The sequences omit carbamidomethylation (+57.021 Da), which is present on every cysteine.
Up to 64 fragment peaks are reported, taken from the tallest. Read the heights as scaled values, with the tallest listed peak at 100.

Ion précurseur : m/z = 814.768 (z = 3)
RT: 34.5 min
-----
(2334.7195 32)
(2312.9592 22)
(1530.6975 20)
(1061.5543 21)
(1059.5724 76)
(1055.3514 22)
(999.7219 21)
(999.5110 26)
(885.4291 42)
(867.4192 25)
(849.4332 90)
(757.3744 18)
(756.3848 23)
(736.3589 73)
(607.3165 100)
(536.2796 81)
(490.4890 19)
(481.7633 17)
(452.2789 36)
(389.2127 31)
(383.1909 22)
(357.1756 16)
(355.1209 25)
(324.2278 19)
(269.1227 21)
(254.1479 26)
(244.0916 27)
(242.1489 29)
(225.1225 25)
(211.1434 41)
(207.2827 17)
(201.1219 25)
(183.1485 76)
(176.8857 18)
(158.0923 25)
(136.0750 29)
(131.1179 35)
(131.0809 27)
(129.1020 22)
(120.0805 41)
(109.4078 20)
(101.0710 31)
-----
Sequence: IQGTLEDQIISANPLLEAFGNAK
Estimated confidence: highly likely
Modified residues: none
Chemical formula: C108H176N28O36
Intensity explained: 66%
Organism: Homo sapiens
Order not shown by the fragments: I1-Q2, G3-D7, I9-N13, G20-K23
Assignments: 101.07 (immonium Q), 120.08 (immonium F), 129.10 (y1-H2O), 183.15 (internal PL-CO), 201.12 (y2-NH3), 211.14 (internal PL), 225.12 (b2-NH3), 242.15 (b2), 244.09 (internal DQ), 324.23 (internal PLL), 357.18 (internal DQI), 383.19 (b4-NH3), 389.21 (y4), 481.76 (y9++), 536.28 (y5), 607.32 (y6), 736.36 (y7), 757.37 (b7), 849.43 (y8), 867.42 (b8-H2O), 885.43 (b8), 1059.57 (y10)

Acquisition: The biological material was derived from Homo sapiens. The sample: material: normal palmar fascia explant tissue; clinical group: normal (carpal tunnel surgery control). Enzyme: trypsin. What were the spectra measured on? Q Exactive.